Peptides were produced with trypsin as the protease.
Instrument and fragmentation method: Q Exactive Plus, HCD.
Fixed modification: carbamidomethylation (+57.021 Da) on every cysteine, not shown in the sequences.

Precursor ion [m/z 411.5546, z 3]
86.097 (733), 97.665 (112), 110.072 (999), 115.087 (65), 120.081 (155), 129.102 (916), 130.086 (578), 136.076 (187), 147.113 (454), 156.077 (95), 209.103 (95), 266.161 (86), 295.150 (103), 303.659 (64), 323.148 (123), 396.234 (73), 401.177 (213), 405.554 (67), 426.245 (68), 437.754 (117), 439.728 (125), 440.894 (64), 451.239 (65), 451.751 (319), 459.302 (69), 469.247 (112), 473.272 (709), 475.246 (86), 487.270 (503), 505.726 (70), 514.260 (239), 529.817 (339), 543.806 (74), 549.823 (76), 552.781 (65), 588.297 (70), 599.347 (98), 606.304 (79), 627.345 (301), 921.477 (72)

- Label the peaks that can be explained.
  86.097 L/I immonium, 110.072 H immonium, 129.102 y1-H2O, 130.086 y1-NH3, 147.113 y1, 209.103 internal-AH, 266.161 y2-H2O, 295.150 y6-NH3^2, 303.659 y6^2, 323.148 internal-HGGA, 401.177 b3, 405.554 p-H2O^3, 439.728 b8^2, 469.247 y5, 475.246 b9^2, 514.260 b4, 599.347 a5, 606.304 y6, 627.345 b5

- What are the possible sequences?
  1. REDLLHGGAHK - near certain, 99%

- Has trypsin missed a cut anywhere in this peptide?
  Missed sites: 1, after R1.

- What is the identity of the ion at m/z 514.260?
  The peak at m/z 514.260 belongs to b4, i.e. the first 4 residues (REDL), charge 1+.

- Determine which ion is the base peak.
  mz=110.072; ion=H immonium; description=the immonium ion of histidine